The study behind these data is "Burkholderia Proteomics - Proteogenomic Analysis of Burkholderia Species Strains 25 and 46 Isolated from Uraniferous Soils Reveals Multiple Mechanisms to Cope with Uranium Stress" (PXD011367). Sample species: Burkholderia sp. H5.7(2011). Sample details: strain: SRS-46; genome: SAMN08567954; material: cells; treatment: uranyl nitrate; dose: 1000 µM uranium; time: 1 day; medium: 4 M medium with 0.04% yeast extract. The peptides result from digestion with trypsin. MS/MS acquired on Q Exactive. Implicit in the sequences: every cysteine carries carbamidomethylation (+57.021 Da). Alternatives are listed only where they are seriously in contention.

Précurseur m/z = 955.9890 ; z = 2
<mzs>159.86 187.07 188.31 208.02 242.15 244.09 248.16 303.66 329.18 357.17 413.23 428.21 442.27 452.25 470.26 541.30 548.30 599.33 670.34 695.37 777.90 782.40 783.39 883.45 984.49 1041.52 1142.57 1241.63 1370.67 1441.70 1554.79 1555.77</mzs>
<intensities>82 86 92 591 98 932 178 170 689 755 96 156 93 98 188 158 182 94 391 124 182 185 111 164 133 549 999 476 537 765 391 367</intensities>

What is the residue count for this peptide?
It has 19 residues.

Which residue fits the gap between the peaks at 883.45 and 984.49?
Gap 101.04: threonine (T), residue mass 101.05.

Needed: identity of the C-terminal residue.
It is lysine (K).

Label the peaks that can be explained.
y2+	248.16
y5+	548.30
y6+	695.37
y7+	782.40
y8+	883.45
y9+	984.49
y10+	1041.52
y11+	1142.57
y12+	1241.63
y13+	1370.67
y14+	1441.70
y15+	1554.79
y15++	777.90
b2+	187.07
b3+	244.09
b4+	357.17
b5+	470.26
b6+	541.30
b7+	670.34
b5-H2O+	452.25
a4+	329.18
a5+	442.27
int. AGI	242.15

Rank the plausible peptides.
1. DAGILAEVTGTTSFGKDTK - confident, 99%

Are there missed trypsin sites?
1, located after K16.